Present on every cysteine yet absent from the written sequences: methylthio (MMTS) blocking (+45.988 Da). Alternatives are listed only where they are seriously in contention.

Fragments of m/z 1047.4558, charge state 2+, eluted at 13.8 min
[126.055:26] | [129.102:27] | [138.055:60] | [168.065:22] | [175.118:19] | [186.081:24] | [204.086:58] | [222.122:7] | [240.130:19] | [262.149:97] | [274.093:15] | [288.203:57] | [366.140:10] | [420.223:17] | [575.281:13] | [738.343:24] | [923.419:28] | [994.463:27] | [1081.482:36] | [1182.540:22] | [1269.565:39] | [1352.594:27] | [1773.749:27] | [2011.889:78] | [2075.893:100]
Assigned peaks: 175.118 y1, 288.203 y2, 575.281 y5, 738.343 y6, 923.419 y8, 994.463 y9, 1081.482 y10, 1182.540 y11, 1269.565 y12, 420.223 b3, 1773.749 y16-CH4SO, 240.130 b2-NH3
Best hit: QKYEEM[Oxidation]STSAGQYGDDLR - 0.99
Theoretical neutral mass: 2092.9008 Da
Error: -1.8 ppm
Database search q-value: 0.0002
Observed mass: 2092.897 Da
Order not fixed by the main ion series: Q1-Y3, E4-M6, G11-Q12, G14-D16

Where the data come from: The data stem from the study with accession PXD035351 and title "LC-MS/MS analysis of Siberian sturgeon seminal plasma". The sample comes from Acipenser baerii. Recorded for this sample: material: seminal plasma; treatment: LH-RH injection. Cleavage enzyme: trypsin. The experiment used Orbitrap Exploris 480 as its mass spectrometer.